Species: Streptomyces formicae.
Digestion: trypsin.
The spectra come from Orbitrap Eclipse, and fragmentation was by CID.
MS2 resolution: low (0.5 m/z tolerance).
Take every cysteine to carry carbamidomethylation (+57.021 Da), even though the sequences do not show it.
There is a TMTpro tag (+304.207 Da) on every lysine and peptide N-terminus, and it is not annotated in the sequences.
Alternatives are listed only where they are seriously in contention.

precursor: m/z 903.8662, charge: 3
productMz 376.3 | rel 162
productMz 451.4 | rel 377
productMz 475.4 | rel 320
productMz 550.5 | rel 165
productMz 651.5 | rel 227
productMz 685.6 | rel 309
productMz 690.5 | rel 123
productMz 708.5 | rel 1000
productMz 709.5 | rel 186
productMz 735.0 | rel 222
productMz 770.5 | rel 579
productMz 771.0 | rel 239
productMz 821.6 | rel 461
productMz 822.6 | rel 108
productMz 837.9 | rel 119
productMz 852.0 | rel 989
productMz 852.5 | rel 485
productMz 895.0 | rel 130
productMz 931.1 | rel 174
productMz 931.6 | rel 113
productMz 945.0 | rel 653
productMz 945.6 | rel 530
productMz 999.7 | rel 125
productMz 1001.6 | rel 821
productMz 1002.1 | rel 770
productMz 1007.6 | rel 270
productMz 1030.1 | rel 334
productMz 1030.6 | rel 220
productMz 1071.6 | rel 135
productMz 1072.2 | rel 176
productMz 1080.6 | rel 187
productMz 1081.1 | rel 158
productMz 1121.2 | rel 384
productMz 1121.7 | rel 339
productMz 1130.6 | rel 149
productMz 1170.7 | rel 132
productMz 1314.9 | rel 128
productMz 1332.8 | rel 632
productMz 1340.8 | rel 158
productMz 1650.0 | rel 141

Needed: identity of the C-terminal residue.
Lysine, symbol K.

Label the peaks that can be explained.
451.4: y1, 550.5: y2, 651.5: y3, 685.6: b7²⁺, 690.5: y4-H2O, 708.5: y4, 735.0: b8²⁺, 770.5: b9²⁺, 821.6: y5, 822.6: y5+i, 852.0: b10²⁺, 945.0: b11²⁺, 999.7: b3, 1001.6: b12²⁺, 1007.6: y6, 1030.1: b13²⁺, 1071.6: b14-H2O²⁺, 1080.6: b14²⁺, 1121.2: b15-H2O²⁺, 1170.7: y7, 1340.8: y9

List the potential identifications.
  KVYPGTDVAYWIGTVK 99%

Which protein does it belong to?
Uncharacterized protein (KY5_6404c, A0A291QIL1), residues 95 to 110.

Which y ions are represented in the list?
y1, y2, y3, y4, y5, y6, y7 and y9.

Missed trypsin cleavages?
The missed-cleavage count is 1, with no cut after K1.